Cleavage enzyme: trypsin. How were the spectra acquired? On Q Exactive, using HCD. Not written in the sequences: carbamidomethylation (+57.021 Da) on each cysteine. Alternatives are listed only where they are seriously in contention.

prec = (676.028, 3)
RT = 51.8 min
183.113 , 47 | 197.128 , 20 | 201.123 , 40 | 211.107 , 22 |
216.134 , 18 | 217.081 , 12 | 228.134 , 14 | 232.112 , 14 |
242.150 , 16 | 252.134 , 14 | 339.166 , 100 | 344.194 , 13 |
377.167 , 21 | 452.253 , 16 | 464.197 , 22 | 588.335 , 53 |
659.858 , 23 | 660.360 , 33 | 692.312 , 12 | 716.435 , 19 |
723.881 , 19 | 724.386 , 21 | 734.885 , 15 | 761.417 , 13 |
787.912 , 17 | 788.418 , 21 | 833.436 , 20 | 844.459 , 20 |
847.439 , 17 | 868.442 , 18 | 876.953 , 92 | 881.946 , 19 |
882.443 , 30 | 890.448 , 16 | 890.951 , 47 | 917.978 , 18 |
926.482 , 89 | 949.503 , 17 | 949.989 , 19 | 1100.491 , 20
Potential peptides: not identified
Neutral mass: 2025.062 Da